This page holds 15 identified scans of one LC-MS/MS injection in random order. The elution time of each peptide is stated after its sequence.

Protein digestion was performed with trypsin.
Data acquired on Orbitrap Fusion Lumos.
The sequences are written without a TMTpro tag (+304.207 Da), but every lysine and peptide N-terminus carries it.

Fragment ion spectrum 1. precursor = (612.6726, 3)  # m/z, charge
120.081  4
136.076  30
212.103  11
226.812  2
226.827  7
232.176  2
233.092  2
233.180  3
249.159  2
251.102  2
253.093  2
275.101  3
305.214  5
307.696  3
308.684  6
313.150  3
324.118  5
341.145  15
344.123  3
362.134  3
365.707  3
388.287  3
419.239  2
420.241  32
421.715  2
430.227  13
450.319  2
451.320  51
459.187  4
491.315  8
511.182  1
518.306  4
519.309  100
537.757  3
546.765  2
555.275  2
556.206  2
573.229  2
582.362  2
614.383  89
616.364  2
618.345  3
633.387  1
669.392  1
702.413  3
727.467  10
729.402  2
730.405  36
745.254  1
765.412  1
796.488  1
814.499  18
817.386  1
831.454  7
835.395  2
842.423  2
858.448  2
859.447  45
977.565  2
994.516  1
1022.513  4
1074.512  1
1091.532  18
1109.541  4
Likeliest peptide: DVPNEYSIYK
Assignment confidence: almost certain
Peak assignments: imm. Y = 136.076, internal-PN = 212.103, internal-YS-H2O = 233.092, internal-YS = 251.102, tag ion = 305.214, y2++ = 307.696, internal-PNE = 341.145, b1 = 420.241, y1 = 451.320, a2 = 491.315, b2 = 519.309, y2 = 614.383, b3 = 616.364, a4 = 702.413, y3 = 727.467, b4 = 730.405, y4-H2O = 796.488, y4 = 814.499, a5 = 831.454, b5-NH3 = 842.423, b5 = 859.447, y5 = 977.565, a6 = 994.516, b6 = 1022.513, b7-H2O = 1091.532, b7 = 1109.541
RT (min): 62.7

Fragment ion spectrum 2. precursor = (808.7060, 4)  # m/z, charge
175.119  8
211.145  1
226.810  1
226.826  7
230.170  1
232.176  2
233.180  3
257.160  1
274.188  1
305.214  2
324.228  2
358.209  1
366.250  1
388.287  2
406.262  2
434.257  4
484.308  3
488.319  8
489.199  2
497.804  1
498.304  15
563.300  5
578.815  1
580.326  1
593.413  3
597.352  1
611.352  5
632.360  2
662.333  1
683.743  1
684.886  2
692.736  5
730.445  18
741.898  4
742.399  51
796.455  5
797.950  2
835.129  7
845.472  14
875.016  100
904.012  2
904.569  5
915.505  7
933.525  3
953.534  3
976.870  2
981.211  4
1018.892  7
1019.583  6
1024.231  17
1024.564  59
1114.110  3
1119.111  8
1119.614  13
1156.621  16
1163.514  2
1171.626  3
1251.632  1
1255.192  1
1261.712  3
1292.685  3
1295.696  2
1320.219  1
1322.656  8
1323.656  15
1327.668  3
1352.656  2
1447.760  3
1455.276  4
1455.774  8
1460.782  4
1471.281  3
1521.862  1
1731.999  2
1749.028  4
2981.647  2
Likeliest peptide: EEKPEFDPILLRPVDDLELTVR
Assignment confidence: almost certain
Peak assignments: y1 = 175.119, internal-PI = 211.145, y2-NH3 = 257.160, y2 = 274.188, tag ion = 305.214, internal-PIL = 324.228, y3-NH3 = 358.209, a1 = 406.262, b1 = 434.257, y4 = 488.319, internal-PEFD = 489.199, b3++ = 498.304, b2 = 563.300, y10++ = 578.815, internal-PILLR = 593.413, b5++ = 611.352, b6++ = 684.886, b12+++ = 692.736, y6 = 730.445, b7++ = 742.399, b15+++ = 796.455, y7 = 845.472, y15++ = 875.016, b10++ = 904.012, b18+++ = 915.505, y21+++ = 933.525, y19++ = 1119.111, y19++ isotope = 1119.614, y10 = 1156.621, y11-NH3 = 1295.696, y13-NH3 = 1521.862, y15-NH3 = 1731.999, y15 = 1749.028
RT (min): 86.2

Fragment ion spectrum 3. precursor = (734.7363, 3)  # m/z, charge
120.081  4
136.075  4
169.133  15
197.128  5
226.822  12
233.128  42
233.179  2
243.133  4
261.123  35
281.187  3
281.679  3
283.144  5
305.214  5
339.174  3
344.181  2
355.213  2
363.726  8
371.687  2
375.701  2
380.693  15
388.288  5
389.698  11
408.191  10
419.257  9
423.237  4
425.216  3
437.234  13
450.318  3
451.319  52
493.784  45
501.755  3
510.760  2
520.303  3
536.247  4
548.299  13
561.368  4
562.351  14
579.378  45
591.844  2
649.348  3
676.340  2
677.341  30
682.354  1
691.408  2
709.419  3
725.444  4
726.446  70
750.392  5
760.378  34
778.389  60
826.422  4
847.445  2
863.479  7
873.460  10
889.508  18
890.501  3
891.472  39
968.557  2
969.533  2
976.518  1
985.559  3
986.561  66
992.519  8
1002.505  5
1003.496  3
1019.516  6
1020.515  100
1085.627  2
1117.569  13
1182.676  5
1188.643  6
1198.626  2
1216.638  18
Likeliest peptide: NEETLEPVPYFQK
Assignment confidence: almost certain
Peak assignments: imm. F = 120.081, imm. Y = 136.075, internal-PV-CO = 169.133, internal-PV = 197.128, internal-PY-CO = 233.128, internal-LE = 243.133, internal-PY = 261.123, y2-NH3++ = 281.679, tag ion = 305.214, internal-ETL = 344.181, y3-NH3++ = 355.213, y3++ = 363.726, internal-PYF = 408.191, b1 = 419.257, y1 = 451.319, y5++ = 493.784, a2 = 520.303, internal-PYFQ = 536.247, b2 = 548.299, y2-H2O = 561.368, y2-NH3 = 562.351, y2 = 579.378, y7++ = 591.844, a3 = 649.348, b3 = 677.341, y3-NH3 = 709.419, y3 = 726.446, a4 = 750.392, b4-H2O = 760.378, b4 = 778.389, a5 = 863.479, b5-H2O = 873.460, y4 = 889.508, b5 = 891.472, y5-NH3 = 969.533, y5 = 986.561, a6 = 992.519, b6-H2O = 1002.505, b6-NH3 = 1003.496, b6 = 1020.515, y6 = 1085.627, b7 = 1117.569, y7 = 1182.676, a8 = 1188.643, b8-H2O = 1198.626, b8 = 1216.638
RT (min): 74.5

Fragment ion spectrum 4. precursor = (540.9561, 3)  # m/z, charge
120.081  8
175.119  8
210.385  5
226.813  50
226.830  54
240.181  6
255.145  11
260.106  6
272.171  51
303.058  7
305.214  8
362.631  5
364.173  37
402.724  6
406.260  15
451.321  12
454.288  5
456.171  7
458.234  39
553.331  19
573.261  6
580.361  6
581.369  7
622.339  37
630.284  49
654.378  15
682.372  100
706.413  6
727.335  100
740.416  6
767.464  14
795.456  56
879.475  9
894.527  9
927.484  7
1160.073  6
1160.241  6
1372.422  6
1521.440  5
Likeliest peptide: TFELVPGDGEPR
Assignment confidence: almost certain
Peak assignments: imm. F = 120.081, y1 = 175.119, y2-NH3 = 255.145, y2 = 272.171, tag ion = 305.214, y7++ = 364.173, b1 = 406.260, internal-PGDGE = 456.171, y4 = 458.234, b2 = 553.331, y5 = 573.261, y6 = 630.284, a3 = 654.378, b3 = 682.372, y7 = 727.335, a4 = 767.464, b4 = 795.456, b5 = 894.527
RT (min): 66.7

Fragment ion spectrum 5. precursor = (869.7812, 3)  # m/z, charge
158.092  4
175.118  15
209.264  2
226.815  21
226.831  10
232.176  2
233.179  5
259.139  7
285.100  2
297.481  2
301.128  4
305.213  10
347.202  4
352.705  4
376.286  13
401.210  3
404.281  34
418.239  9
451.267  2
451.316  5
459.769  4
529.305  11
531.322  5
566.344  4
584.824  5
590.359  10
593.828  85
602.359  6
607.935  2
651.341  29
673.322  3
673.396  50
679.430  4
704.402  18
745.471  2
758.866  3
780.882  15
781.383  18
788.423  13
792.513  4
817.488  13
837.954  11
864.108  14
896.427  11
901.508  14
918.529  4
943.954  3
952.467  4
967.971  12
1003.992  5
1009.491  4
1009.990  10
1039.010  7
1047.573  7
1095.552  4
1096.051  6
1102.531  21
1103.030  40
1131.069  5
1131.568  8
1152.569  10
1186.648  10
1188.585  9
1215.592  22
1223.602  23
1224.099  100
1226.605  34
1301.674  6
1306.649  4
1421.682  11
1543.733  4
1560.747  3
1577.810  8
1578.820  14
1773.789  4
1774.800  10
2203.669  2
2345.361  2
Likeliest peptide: VWNITEGSDDERIDAAIAATR
Assignment confidence: almost certain
Peak assignments: y1-NH3 = 158.092, y1 = 175.118, y2-NH3 = 259.139, internal-WN = 301.128, tag ion = 305.213, y3 = 347.202, a1 = 376.286, y4-NH3 = 401.210, b1 = 404.281, y4 = 418.239, y10++ = 529.305, y5 = 531.322, y11-H2O++ = 584.824, b2 = 590.359, y11++ = 593.828, y6 = 602.359, y12++ = 651.341, y7 = 673.396, b3 = 704.402, y15++ = 780.882, y15++ isotope = 781.383, y8 = 788.423, b4 = 817.488, parent-NH3+++ = 864.108, y9 = 901.508, b5 = 918.529, y18-NH3++ = 943.954, y18++ = 952.467, b14++ = 967.971, y19++ = 1009.491, b16++ = 1039.010, b6 = 1047.573, b17++ = 1095.552, b17++ isotope = 1096.051, y20++ = 1102.531, y20++ isotope = 1103.030, b18++ = 1131.069, b18++ isotope = 1131.568, y11 = 1186.648, y12 = 1301.674, b9 = 1306.649, b10 = 1421.682, y15-NH3 = 1543.733, y15 = 1560.747
RT (min): 76.1

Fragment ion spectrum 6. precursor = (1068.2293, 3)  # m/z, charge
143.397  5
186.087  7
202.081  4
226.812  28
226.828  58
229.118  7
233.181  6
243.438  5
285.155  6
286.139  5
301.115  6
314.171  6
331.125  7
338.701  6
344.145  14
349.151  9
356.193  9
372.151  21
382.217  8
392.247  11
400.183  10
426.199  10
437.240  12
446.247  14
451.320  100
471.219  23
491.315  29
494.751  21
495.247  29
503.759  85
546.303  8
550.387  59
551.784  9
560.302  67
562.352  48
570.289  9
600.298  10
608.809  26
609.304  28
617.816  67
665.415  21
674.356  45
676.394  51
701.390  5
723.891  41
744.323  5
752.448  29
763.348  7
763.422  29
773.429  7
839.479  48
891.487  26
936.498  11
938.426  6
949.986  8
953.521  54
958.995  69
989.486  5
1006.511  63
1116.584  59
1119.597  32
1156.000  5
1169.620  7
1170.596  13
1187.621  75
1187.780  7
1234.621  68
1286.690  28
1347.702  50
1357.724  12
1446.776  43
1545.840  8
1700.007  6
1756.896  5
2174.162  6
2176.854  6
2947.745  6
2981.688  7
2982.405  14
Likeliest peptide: SVANSQDIDLVVDANAVAYNSSDVK
Assignment confidence: almost certain
Peak assignments: internal-AN = 186.087, internal-NS = 202.081, internal-DI = 229.118, internal-VAN = 285.155, internal-VDA = 286.139, internal-DAN = 301.115, internal-VVD = 314.171, internal-SQD = 331.125, internal-DID = 344.145, internal-AYN = 349.151, internal-ANAV = 356.193, internal-DANA = 372.151, b1 = 392.247, internal-VDAN = 400.183, y1 = 451.320, b2 = 491.315, y2 = 550.387, b3 = 562.352, y3 = 665.415, b4 = 676.394, y4 = 752.448, b5 = 763.422, y5 = 839.479, b6 = 891.487, y6-NH3 = 936.498, y6 = 953.521, b7-NH3 = 989.486, b7 = 1006.511, y7 = 1116.584, b8 = 1119.597, y8-H2O = 1169.620, y8-NH3 = 1170.596, y8 = 1187.621, b9 = 1234.621, y9 = 1286.690, b10 = 1347.702, y10 = 1357.724, b11 = 1446.776, b12 = 1545.840, y14 = 1756.896
RT (min): 79.7

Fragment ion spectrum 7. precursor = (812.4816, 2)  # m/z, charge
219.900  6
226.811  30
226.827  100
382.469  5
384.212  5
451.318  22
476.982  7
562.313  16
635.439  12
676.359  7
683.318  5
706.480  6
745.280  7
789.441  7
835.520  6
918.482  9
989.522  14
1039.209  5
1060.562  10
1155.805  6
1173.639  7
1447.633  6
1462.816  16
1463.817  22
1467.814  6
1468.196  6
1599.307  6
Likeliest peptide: AADNLEAAIK
Assignment confidence: almost certain
Peak assignments: y1 = 451.318, b3 = 562.313, y3 = 635.439, b4 = 676.359, y4 = 706.480, b5 = 789.441, y5 = 835.520, b6 = 918.482, b7 = 989.522, b8 = 1060.562, b9 = 1173.639
RT (min): 64.0

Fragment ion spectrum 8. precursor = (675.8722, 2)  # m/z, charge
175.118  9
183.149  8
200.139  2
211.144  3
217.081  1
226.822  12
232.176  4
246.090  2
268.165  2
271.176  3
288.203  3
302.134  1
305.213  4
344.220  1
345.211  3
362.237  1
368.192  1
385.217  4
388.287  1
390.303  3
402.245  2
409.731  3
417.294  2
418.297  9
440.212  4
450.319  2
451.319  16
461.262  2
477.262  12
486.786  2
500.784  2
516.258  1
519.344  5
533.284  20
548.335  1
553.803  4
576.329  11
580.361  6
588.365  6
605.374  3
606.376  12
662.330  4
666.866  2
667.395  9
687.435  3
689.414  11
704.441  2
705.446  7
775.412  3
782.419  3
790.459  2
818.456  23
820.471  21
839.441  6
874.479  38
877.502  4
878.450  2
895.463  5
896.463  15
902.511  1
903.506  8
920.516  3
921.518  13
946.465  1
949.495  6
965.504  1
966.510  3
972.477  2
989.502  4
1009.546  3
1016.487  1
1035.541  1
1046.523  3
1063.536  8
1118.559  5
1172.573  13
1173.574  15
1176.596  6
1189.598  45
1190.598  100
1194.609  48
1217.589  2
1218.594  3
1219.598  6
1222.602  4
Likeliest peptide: GDVLEMNIR
Assignment confidence: almost certain
Peak assignments: y1 = 175.118, y2-NH3 = 271.176, y2 = 288.203, tag ion = 305.213, b1 = 362.237, y3-NH3 = 385.217, y3 = 402.245, b2 = 477.262, y4-NH3 = 516.258, y4 = 533.284, a3 = 548.335, b3 = 576.329, y5 = 662.330, parent-H2O++ = 666.866, b4 = 689.414, y6 = 775.412, a5 = 790.459, b5 = 818.456, y7 = 874.479, b6 = 949.495, y8-NH3 = 972.477, y8 = 989.502, a7 = 1035.541, b7 = 1063.536
Looks chimeric with: ITSVDTPLGGDSEK [z=3] - y1 = 451.319, b2 = 519.344, y2 = 580.361, b3 = 606.376, y3 = 667.395, b4 = 705.446, y4 = 782.419, b5 = 820.471, y5 = 839.441, y6 = 896.463, b6 = 921.518, y7 = 1009.546
RT (min): 64.8

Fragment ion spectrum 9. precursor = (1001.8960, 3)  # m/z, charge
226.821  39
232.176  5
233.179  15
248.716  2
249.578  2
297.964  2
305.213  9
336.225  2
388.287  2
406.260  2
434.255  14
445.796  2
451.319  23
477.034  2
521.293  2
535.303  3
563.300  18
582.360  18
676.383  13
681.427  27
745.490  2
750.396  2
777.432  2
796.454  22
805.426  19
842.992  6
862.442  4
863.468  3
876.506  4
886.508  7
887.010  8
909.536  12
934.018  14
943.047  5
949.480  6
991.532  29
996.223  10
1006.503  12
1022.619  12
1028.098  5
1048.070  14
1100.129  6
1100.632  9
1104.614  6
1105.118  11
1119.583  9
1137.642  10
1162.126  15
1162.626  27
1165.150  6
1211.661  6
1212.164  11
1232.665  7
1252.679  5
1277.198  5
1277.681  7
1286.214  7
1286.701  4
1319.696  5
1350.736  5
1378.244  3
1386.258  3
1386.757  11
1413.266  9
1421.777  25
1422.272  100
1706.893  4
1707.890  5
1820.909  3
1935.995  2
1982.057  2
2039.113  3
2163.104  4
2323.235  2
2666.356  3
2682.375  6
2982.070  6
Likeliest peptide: EEIEGSGILSKDDIIDVMK
Assignment confidence: almost certain
Peak assignments: tag ion = 305.213, a1 = 406.260, b1 = 434.255, y1 = 451.319, a2 = 535.303, b2 = 563.300, y2 = 582.360, b3 = 676.383, y3 = 681.427, internal-SKDD = 750.396, a4 = 777.432, y4 = 796.454, b4 = 805.426, y9++ = 842.992, b5 = 862.442, b11++ = 876.506, y10++ = 886.508, y10++ isotope = 887.010, y5 = 909.536, b12++ = 934.018, y11++ = 943.047, b6 = 949.480, b13++ = 991.532, parent-NH3+++ = 996.223, b7 = 1006.503, y6 = 1022.619, y13++ = 1028.098, b14++ = 1048.070, y15++ = 1100.129, y15++ isotope = 1100.632, b15++ = 1104.614, b15++ isotope = 1105.118, b8 = 1119.583, y7 = 1137.642, b16++ = 1162.126, b16++ isotope = 1162.626, b17++ = 1211.661, b17++ isotope = 1212.164, b9 = 1232.665, y8 = 1252.679, b10 = 1319.696, b13 = 1982.057, b16 = 2323.235
RT (min): 84.8

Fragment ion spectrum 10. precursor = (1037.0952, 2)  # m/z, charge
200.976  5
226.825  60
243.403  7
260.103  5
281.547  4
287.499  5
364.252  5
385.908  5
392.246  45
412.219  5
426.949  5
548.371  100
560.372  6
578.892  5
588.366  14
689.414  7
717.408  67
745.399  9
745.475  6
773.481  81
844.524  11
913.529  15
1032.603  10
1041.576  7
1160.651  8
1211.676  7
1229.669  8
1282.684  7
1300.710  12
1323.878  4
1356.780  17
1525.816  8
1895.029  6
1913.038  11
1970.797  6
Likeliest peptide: SPVEPVQSTAPQPK
Assignment confidence: almost certain
Peak assignments: a1 = 364.252, b1 = 392.246, internal-PVQS = 412.219, y2 = 548.371, a3 = 560.372, b3 = 588.366, a4 = 689.414, b4 = 717.408, y4 = 773.481, y5 = 844.524, b6 = 913.529, y7 = 1032.603, y8 = 1160.651, b9 = 1229.669, b10-H2O = 1282.684, b10 = 1300.710, y10 = 1356.780, b12 = 1525.816
RT (min): 50.5

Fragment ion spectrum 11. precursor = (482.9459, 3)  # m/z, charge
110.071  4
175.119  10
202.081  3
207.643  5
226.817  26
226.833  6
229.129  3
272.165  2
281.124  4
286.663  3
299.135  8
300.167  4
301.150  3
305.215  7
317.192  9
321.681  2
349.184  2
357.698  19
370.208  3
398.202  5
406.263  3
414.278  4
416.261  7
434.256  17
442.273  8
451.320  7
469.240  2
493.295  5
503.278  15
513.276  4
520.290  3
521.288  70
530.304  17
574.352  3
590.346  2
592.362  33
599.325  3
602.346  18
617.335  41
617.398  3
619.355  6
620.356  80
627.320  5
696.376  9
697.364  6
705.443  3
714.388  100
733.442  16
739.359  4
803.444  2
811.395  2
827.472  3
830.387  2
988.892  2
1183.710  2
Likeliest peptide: ESVLPSNVAAR
Assignment confidence: almost certain
Peak assignments: y1 = 175.119, internal-SN = 202.081, y2-NH3 = 229.129, internal-PSN-H2O = 281.124, internal-PSN = 299.135, y3-NH3 = 300.167, internal-SNV = 301.150, tag ion = 305.215, y3 = 317.192, y7-NH3++ = 349.184, y7++ = 357.698, internal-PSNV = 398.202, a1 = 406.263, y4 = 416.261, b1 = 434.256, internal-PSNVA = 469.240, a2 = 493.295, b2-H2O = 503.278, y5-NH3 = 513.276, b2 = 521.288, y5 = 530.304, a3 = 592.362, y6-H2O = 599.325, b3-H2O = 602.346, y6 = 617.335, b3 = 620.356, y7-H2O = 696.376, y7-NH3 = 697.364, a4 = 705.443, y7 = 714.388, b4 = 733.442, y8 = 827.472
RT (min): 52.1

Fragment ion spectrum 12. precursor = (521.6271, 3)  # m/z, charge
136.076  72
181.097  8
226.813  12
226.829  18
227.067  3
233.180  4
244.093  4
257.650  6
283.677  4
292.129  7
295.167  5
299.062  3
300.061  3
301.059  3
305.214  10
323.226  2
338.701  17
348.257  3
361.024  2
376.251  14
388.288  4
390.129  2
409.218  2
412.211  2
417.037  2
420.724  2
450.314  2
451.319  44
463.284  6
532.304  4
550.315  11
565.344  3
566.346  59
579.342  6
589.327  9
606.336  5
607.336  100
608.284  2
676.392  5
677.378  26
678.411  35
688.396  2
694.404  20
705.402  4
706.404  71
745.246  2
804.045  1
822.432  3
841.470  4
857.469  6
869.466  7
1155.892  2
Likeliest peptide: ASSGVYQDK
Assignment confidence: almost certain
Peak assignments: imm. Y = 136.076, internal-QD = 244.093, y2++ = 283.677, internal-YQ = 292.129, tag ion = 305.214, y3-H2O++ = 338.701, a1 = 348.257, b1 = 376.251, y4-NH3++ = 420.724, y1 = 451.319, b2 = 463.284, b3-H2O = 532.304, b3 = 550.315, y2 = 566.346, a4 = 579.342, b4-H2O = 589.327, b4 = 607.336, y3-H2O = 676.392, y3-NH3 = 677.378, a5 = 678.411, b5-H2O = 688.396, y3 = 694.404, b5 = 706.404, a6 = 841.470, y4 = 857.469, b6 = 869.466
RT (min): 41.9

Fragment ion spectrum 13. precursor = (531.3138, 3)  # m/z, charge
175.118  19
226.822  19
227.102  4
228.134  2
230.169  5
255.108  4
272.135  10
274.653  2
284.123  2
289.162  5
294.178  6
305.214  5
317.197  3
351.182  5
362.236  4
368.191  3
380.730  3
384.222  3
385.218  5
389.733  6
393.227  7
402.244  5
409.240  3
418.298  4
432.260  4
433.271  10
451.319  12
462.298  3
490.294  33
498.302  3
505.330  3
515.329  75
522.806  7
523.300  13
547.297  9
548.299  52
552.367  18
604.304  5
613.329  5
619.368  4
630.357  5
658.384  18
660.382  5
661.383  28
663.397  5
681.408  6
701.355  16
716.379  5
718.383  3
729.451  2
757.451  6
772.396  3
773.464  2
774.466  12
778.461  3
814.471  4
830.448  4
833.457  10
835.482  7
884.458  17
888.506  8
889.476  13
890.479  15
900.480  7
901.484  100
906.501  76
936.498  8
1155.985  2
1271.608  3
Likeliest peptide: GQPAVGPETK
Assignment confidence: almost certain
Peak assignments: tag ion = 305.214, b1 = 362.236, y4-H2O++ = 380.730, y4++ = 389.733, y5-H2O++ = 409.240, y1 = 451.319, a2 = 462.298, b2 = 490.294, y2 = 552.367, b4 = 658.384, y3-H2O = 663.397, y3 = 681.408, a5 = 729.451, b5 = 757.451, y4 = 778.461, b6 = 814.471, y5 = 835.482
RT (min): 43.5

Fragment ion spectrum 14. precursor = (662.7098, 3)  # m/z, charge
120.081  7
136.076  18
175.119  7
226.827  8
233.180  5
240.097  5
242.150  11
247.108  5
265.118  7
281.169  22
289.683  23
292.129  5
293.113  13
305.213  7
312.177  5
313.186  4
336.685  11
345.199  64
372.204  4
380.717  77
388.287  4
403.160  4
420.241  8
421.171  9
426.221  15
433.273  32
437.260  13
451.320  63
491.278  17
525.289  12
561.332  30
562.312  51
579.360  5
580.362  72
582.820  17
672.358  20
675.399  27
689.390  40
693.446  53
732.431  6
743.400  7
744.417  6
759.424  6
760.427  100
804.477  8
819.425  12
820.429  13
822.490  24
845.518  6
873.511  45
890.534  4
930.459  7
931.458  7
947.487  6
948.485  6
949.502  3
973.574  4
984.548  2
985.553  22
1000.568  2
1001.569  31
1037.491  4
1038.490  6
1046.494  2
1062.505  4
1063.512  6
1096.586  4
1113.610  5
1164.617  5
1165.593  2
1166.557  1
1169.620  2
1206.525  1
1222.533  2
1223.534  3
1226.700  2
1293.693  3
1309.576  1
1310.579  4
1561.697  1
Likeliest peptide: QQQALQYELEK
Assignment confidence: almost certain
Peak assignments: imm. Y = 136.076, internal-LQ = 242.150, internal-YE-CO = 265.118, internal-QY = 292.129, internal-YE = 293.113, tag ion = 305.213, internal-QAL = 313.186, internal-QYE-H2O = 403.160, internal-QYE = 421.171, b1 = 433.273, y1 = 451.320, b2 = 561.332, y2 = 580.362, b3-NH3 = 672.358, b3 = 689.390, y3 = 693.446, a4 = 732.431, b4-NH3 = 743.400, b4 = 760.427, y4-H2O = 804.477, y4 = 822.490, a5 = 845.518, b5 = 873.511, a6 = 973.574, b6-NH3 = 984.548, y5 = 985.553, b6 = 1001.569, y6-NH3 = 1096.586, y6 = 1113.610, y7 = 1226.700
RT (min): 61.5

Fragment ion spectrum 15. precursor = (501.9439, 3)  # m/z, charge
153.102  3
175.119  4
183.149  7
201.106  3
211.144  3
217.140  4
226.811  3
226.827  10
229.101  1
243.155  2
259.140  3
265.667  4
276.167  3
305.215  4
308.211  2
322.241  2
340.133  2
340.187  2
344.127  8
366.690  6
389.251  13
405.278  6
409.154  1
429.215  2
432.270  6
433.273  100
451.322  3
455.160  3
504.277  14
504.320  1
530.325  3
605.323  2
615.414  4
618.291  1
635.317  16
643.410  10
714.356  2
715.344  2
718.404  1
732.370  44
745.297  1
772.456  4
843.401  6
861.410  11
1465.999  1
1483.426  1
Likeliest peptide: QPLEPMDITR
Assignment confidence: almost certain
Peak assignments: y1 = 175.119, internal-PL-CO = 183.149, internal-PM-CO = 201.106, internal-PL = 211.144, internal-PM = 229.101, y2-NH3 = 259.140, y2 = 276.167, tag ion = 305.215, internal-PLE = 340.187, internal-PMD = 344.127, y6++ = 366.690, y3 = 389.251, a1 = 405.278, b1 = 433.273, y4 = 504.277, b2 = 530.325, a3 = 615.414, y5-NH3 = 618.291, y5 = 635.317, b3 = 643.410, y6-H2O = 714.356, y6-NH3 = 715.344, y6 = 732.370, b4 = 772.456, y7-H2O = 843.401, y7 = 861.410
RT (min): 61.4